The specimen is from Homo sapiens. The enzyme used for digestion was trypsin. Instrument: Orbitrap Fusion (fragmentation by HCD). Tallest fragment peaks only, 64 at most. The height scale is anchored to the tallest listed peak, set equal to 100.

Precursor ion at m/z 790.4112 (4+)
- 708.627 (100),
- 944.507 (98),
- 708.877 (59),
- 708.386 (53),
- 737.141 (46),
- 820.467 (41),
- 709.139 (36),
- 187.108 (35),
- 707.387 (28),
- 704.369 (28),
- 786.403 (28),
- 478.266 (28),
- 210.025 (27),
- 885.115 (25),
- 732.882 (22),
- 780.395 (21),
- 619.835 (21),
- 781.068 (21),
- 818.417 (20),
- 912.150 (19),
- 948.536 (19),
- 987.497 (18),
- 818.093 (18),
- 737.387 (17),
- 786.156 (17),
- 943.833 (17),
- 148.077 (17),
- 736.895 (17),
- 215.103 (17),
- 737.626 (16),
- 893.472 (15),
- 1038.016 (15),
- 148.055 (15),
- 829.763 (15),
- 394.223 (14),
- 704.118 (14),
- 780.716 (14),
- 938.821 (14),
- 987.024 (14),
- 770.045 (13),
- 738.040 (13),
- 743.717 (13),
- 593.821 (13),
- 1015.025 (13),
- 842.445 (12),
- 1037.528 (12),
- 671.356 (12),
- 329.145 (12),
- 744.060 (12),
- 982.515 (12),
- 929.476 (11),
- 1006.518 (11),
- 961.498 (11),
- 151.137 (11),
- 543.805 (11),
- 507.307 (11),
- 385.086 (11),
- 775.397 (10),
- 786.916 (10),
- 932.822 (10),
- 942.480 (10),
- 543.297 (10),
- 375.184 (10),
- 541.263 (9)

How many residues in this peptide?
Residue count: 29.

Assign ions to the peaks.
{"y_1": 151.137, "a_2": 187.108, "b_2": 215.103, "b_3": 329.145, "y_3": 394.223, "y_4": 507.307, "y_9++": 543.297, "y_10++": 593.821, "y_6": 707.387, "b_22+++": 780.395, "p-NH3++++": 786.156, "p-NH3++++ M+1": 786.403, "b_23+++": 818.093, "y_7": 820.467, "y_22+++": 829.763, "y_15++": 842.445, "y_8": 948.536, "b_20++": 1037.528}

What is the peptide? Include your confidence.
DVNPGGK(+4.03)EETPGQR(+6.02)PAVTETHQLAELNEK(+4.03)
P(correct): 99%
Next best: none found

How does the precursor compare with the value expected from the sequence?
Using the theoretical m/z of 790.4119, one obtains an error of -0.9 ppm.

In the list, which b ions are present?
b2, b3, b20, b22 and b23.

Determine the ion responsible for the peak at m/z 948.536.
m/z: 948.536 | Ion: y_8 | Description: the last 8 residues (QLAELNEK), charge 1+